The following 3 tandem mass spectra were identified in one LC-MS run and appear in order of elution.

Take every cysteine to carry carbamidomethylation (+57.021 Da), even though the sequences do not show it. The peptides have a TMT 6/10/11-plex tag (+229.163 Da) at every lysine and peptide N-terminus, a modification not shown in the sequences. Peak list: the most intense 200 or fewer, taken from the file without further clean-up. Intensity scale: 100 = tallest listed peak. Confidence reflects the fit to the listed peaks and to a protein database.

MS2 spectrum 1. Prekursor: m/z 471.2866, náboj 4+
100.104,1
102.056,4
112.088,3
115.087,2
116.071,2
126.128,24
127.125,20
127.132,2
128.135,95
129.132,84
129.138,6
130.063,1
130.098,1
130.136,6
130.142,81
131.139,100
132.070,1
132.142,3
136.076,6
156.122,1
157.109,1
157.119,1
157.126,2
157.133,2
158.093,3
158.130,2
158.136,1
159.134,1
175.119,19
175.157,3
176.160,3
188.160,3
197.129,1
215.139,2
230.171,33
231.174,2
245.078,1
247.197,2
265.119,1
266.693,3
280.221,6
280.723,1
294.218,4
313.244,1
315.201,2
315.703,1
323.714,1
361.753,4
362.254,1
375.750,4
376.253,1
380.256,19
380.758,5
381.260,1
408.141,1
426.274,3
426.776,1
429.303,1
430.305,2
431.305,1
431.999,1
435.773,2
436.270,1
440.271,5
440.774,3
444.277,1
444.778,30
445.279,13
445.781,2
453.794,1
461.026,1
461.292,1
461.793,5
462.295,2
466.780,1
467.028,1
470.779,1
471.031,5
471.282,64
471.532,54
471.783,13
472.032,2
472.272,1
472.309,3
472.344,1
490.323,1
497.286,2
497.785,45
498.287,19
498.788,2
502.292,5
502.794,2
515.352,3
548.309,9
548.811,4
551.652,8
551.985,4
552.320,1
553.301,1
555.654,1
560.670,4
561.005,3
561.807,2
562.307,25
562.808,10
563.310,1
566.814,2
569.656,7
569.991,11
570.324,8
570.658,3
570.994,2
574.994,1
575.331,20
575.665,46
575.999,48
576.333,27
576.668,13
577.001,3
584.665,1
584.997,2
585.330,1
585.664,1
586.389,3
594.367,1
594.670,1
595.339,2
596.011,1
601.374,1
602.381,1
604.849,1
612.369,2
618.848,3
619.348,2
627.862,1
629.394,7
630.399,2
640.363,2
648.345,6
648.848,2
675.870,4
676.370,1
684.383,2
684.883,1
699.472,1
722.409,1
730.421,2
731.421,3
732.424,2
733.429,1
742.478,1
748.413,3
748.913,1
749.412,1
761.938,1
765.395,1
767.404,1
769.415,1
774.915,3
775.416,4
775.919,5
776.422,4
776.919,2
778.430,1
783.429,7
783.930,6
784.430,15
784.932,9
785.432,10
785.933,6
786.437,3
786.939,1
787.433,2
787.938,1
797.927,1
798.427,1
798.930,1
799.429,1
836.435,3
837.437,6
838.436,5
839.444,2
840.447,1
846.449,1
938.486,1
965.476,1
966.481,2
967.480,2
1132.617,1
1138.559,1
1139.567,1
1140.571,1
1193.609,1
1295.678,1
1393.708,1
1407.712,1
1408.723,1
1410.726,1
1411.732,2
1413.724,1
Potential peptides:
1) KYEDEINKR [90%]
Calculated mass: 1881.0928 Da | Explained intensity: 66% | Backbone bonds with an ion: 8 of 8
Peak labels: 131.139 -> tag reporter, 128.135 -> tag reporter, 129.132 -> tag reporter, 130.142 -> tag reporter, 471.282 -> parent^4, 471.532 -> parent^4 isotope, 497.785 -> b4^2, 230.171 -> tag ion, 444.778 -> y5^2, 562.307 -> b5^2, 126.128 -> tag reporter, 127.125 -> tag reporter, 175.119 -> y1, 498.287 -> b4^2 isotope, 380.256 -> y4^2, 445.279 -> y5^2 isotope, 471.783 -> parent^4 2nd isotope, 562.808 -> b5^2 isotope, 629.394 -> y3-NH3, 130.136 -> tag reporter, 648.345 -> y8^2, 129.138 -> tag reporter, 136.076 -> immonium Y, 440.271 -> b3^2, 502.292 -> y6^2, 380.758 -> y4^2 isotope, 375.750 -> b2^2, 102.056 -> immonium E, 294.218 -> b1^2, 675.870 -> b7^2, 158.093 -> y1-NH3, 132.142 -> tag reporter isotope, 112.088 -> immonium R-NH3, 440.774 -> b3^2 isotope, 618.848 -> b6^2, 472.309 -> internal-NK, 515.352 -> y2-NH3, 266.693 -> y2^2, 498.788 -> b4^2 2nd isotope, 315.201 -> y3-NH3^2, 648.848 -> y8^2 isotope, 127.132 -> tag reporter, 619.348 -> b6^2 isotope, 502.794 -> y6^2 isotope, 231.174 -> tag ion isotope, 435.773 -> y5-H2O^2, 445.781 -> y5^2 2nd isotope, 472.032 -> parent^4 3rd isotope, 566.814 -> y7^2, 630.399 -> y3-NH3 isotope, 676.370 -> b7^2 isotope, 376.253 -> b2^2 isotope, 1295.678 -> y8, 466.780 -> parent-H2O^4, 467.028 -> parent-NH3^4, 553.301 -> b5-H2O^2, 323.714 -> y3^2, 563.310 -> b5^2 2nd isotope, 742.478 -> y4-NH3, 157.109 -> y1-H2O, 245.078 -> internal-ED, 408.141 -> internal-YED, 315.703 -> y3-NH3^2 isotope, 1132.617 -> y7, 381.260 -> y4^2 2nd isotope

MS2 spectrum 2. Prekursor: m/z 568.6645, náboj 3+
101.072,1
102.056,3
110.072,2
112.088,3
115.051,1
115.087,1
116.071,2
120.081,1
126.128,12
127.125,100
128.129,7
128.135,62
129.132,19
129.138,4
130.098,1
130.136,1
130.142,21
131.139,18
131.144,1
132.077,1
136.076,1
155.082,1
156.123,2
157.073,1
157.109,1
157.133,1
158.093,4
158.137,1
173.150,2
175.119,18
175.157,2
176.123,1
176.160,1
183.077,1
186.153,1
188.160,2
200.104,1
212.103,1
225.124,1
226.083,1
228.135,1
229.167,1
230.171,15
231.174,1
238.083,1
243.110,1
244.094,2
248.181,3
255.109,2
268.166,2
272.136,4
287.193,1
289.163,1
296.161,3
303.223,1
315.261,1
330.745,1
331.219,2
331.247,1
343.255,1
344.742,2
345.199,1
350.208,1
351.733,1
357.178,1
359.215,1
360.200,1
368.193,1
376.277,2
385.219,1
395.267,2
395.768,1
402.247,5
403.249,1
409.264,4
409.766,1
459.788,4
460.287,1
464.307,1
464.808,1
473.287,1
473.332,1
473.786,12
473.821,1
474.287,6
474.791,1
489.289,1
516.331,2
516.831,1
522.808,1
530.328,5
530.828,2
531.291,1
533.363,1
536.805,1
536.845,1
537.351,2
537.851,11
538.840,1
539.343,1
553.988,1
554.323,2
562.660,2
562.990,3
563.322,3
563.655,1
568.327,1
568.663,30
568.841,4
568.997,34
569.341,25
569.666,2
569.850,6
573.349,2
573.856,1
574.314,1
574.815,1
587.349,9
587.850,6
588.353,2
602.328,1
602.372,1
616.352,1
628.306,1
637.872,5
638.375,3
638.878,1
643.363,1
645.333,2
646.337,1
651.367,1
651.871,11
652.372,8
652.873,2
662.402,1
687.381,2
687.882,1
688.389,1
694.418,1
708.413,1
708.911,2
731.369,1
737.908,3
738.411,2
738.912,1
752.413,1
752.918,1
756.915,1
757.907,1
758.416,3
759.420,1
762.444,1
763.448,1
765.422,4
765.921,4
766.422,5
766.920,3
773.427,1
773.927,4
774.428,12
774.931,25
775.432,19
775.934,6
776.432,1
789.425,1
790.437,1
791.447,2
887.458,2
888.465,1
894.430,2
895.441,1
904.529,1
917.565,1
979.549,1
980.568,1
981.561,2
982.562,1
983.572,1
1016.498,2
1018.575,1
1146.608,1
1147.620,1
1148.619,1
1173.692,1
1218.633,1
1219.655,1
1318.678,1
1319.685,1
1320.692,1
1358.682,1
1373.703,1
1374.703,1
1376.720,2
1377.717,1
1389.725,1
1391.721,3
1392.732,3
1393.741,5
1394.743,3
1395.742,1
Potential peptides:
1) TKEEINELNR [99%]
Calculated mass: 1702.9619 Da | Explained intensity: 64% | Backbone bonds with an ion: 9 of 9 | Species: Mus musculus
Peak labels: 127.125 -> tag reporter, 128.135 -> tag reporter, 568.997 -> parent^3 isotope, 568.663 -> parent^3, 130.142 -> tag reporter, 129.132 -> tag reporter, 175.119 -> y1, 131.139 -> tag reporter, 230.171 -> tag ion, 473.786 -> b4^2, 126.128 -> tag reporter, 651.871 -> b7^2, 587.349 -> b6^2, 652.372 -> b7^2 isotope, 128.129 -> tag reporter, 474.287 -> b4^2 isotope, 587.850 -> b6^2 isotope, 402.247 -> y3, 530.328 -> b5^2, 129.138 -> tag reporter, 409.264 -> b3^2, 158.093 -> y1-NH3, 272.136 -> y2-NH3, 112.088 -> immonium R-NH3, 563.322 -> parent-NH3^3 isotope, 102.056 -> immonium E, 562.990 -> parent-NH3^3, 758.416 -> y6, 530.828 -> b5^2 isotope, 708.911 -> b8^2 isotope, 588.353 -> b6^2 2nd isotope, 887.458 -> y7, 652.873 -> b7^2 2nd isotope, 687.381 -> y9^2, 1016.498 -> y8, 562.660 -> parent-H2O^3, 344.742 -> b2^2, 331.219 -> b1, 645.333 -> y5, 409.766 -> b3^2 isotope, 708.413 -> b8^2, 759.420 -> y6 isotope, 628.306 -> y5-NH3, 289.163 -> y2, 563.655 -> parent-NH3^3 2nd isotope, 687.882 -> y9^2 isotope, 130.136 -> tag reporter, 531.291 -> y4, 357.178 -> internal-EIN, 403.249 -> y3 isotope, 303.223 -> a1, 176.123 -> y1 isotope, 474.791 -> b4^2 2nd isotope, 643.363 -> b7-NH3^2, 1173.692 -> b6, 231.174 -> tag ion isotope, 157.109 -> y1-H2O, 888.465 -> y7 isotope, 131.144 -> tag reporter, 646.337 -> y5 isotope, 756.915 -> b9-NH3^2, 616.352 -> internal-KEE, 688.389 -> y9^2 2nd isotope, 385.219 -> y3-NH3

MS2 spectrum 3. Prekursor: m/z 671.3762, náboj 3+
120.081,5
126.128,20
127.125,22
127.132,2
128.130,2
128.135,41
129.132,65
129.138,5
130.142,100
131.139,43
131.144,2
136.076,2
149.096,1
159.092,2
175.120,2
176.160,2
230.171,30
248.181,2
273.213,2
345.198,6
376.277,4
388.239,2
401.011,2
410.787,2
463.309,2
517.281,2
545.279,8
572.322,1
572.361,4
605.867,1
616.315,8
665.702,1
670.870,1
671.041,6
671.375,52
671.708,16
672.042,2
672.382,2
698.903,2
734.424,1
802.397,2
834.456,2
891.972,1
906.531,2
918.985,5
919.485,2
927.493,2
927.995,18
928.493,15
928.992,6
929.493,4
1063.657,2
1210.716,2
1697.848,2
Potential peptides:
1) DAEAWFNEKSK [99%]
Calculated mass: 2011.0983 Da | Explained intensity: 85% | Backbone bonds with an ion: 8 of 10 | Species: Homo sapiens
Peak labels: 130.142 -> tag reporter, 129.132 -> tag reporter, 671.375 -> parent^3, 131.139 -> tag reporter, 128.135 -> tag reporter, 230.171 -> tag ion, 127.125 -> tag reporter, 126.128 -> tag reporter, 671.708 -> parent^3 isotope, 616.315 -> b4, 545.279 -> b3, 345.198 -> b1, 120.081 -> immonium F, 129.138 -> tag reporter, 376.277 -> y1, 672.042 -> parent^3 2nd isotope, 463.309 -> y2, 410.787 -> y3^2, 159.092 -> immonium W, 127.132 -> tag reporter, 128.130 -> tag reporter, 1210.716 -> y6, 834.456 -> y10^2, 388.239 -> a2, 131.144 -> tag reporter, 1063.657 -> y5, 517.281 -> a3, 698.903 -> y7^2, 672.382 -> parent^3 3rd isotope, 802.397 -> b5, 665.702 -> parent-NH3^3, 605.867 -> y6^2, 734.424 -> y8^2

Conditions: Sample source (organism): Mus musculus. Recorded for this sample: material: pancreatic islets; extract: acyl-RAC palmitoylated protein enrichment. The proteins underwent trypsin digestion. The measurements were made on Q Exactive HF.